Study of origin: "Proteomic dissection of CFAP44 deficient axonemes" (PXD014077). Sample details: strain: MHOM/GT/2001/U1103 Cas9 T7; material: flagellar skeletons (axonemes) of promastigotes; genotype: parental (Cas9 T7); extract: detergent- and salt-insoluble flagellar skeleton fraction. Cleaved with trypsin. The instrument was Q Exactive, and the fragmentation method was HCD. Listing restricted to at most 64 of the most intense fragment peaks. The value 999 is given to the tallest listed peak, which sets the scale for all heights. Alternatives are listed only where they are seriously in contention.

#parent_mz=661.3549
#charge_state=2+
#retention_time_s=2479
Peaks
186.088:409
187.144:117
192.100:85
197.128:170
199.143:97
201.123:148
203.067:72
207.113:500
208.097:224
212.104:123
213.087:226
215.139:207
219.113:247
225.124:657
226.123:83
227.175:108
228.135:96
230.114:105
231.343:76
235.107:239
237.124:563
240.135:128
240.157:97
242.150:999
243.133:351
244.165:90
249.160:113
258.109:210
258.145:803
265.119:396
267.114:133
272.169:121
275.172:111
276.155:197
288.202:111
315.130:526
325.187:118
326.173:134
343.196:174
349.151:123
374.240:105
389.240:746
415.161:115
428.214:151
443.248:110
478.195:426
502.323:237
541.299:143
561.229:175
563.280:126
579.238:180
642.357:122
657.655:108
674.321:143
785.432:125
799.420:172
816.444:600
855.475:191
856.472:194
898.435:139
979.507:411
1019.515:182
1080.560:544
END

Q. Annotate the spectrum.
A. 276.155 (y2); 389.240 (y3); 502.323 (y4); 816.444 (y7); 979.507 (y8); 1080.560 (y9); 242.150 (b2); 343.196 (b3); 563.280 (b5); 258.145 (y2-H2O); 799.420 (y7-NH3); 225.124 (b2-NH3); 325.187 (b3-H2O); 326.173 (b3-NH3); 186.088 (int. GQ); 212.104 (int. QT-H2O); 215.139 (int. EI-CO); 227.175 (int. IL); 230.114 (int. QT); 237.124 (int. TY-CO); 243.133 (int. EI); 258.109 (int. QE); 265.119 (int. TY); 315.130 (int. GQE); 349.151 (int. YGQ); 428.214 (int. GQEI); 478.195 (int. YGQE)

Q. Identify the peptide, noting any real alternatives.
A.
#1 LQTYGQEILEK | very strong

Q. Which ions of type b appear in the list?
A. b2, b3 and b5.

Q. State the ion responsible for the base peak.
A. Ion b2 is the peak at m/z 242.150: the first 2 residues (LQ), charge 1+.